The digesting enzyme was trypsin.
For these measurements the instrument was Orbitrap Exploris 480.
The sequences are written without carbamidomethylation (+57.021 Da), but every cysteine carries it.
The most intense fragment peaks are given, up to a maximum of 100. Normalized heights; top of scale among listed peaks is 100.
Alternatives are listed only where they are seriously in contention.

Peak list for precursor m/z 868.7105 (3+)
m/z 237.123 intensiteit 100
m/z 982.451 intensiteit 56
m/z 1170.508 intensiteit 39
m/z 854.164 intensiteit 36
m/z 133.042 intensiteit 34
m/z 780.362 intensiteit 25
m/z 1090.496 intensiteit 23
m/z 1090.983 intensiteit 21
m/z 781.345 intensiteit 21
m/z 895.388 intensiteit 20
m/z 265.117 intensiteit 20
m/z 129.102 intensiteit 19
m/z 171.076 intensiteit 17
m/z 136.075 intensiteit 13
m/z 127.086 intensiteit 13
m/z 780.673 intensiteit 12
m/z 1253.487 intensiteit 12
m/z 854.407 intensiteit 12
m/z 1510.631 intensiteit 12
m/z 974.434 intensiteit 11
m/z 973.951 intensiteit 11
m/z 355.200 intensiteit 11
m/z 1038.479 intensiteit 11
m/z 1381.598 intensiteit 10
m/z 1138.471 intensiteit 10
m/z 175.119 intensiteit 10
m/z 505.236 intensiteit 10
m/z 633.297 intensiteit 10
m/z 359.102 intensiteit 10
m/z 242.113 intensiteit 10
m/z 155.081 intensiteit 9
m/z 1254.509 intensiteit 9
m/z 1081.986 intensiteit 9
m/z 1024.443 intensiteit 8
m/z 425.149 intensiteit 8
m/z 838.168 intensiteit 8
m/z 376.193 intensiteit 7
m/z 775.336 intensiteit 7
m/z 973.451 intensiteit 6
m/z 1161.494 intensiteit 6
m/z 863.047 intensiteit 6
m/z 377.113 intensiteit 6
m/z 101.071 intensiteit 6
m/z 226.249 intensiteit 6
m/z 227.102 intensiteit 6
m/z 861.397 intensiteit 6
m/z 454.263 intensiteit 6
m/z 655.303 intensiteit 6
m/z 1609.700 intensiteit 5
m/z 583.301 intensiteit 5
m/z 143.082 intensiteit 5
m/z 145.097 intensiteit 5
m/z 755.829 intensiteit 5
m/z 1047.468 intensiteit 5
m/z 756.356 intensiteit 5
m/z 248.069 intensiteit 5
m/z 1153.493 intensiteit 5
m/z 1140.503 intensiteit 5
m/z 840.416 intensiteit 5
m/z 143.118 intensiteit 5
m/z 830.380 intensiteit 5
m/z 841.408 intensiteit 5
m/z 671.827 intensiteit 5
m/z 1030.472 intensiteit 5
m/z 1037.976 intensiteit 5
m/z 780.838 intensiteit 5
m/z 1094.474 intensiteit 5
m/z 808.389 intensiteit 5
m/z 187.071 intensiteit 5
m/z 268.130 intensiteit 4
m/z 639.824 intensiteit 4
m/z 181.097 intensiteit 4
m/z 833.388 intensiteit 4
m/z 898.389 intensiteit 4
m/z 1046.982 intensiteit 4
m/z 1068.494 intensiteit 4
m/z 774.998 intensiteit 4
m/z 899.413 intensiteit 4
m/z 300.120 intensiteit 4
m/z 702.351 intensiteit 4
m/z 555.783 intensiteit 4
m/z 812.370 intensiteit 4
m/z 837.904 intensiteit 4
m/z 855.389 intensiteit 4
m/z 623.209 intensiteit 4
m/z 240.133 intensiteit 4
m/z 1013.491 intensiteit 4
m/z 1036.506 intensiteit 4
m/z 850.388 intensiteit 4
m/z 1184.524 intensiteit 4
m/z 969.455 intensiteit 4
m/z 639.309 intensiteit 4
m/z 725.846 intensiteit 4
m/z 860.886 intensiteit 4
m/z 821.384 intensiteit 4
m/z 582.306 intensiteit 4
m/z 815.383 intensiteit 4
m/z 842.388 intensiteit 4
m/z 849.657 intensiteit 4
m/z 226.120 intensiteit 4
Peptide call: TYCSEPEKVEKDNEDFQESNR - 99%
Molecular formula: C107H162N30O44S
Monoisotopic mass: 2603.1082 Da
Mass error: +0.6 ppm
Share of listed intensity explained: 59%
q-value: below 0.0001
Assigned peaks: 101.071 -> immonium Q, 133.042 -> immonium C(cam), 136.075 -> immonium Y, 175.119 -> y1, 227.102 -> internal EP, 237.123 -> a2, 248.069 -> internal CS, 265.117 -> b2, 355.200 -> internal PEK, 359.102 -> internal CSE-H2O, 376.193 -> y3, 377.113 -> internal CSE, 425.149 -> b3, 454.263 -> internal PEKV, 505.236 -> y4, 623.209 -> b5-H2O, 633.297 -> y5, 755.829 -> y12²⁺, 780.362 -> y6, 780.673 -> y19³⁺, 860.886 -> y14-NH3²⁺, 863.047 -> precursor-NH3³⁺, 895.388 -> y7, 973.451 -> y16-H2O²⁺, 973.951 -> y16-NH3²⁺, 982.451 -> y16²⁺, 1024.443 -> y8, 1037.976 -> y17-H2O²⁺, 1038.479 -> y17-NH3²⁺, 1046.982 -> y17²⁺, 1081.986 -> y18-NH3²⁺, 1090.496 -> y18²⁺, 1094.474 -> b9, 1138.471 -> y9, 1161.494 -> y19-H2O²⁺, 1170.508 -> y19²⁺, 1253.487 -> y10, 1381.598 -> y11, 1510.631 -> y12, 1609.700 -> y13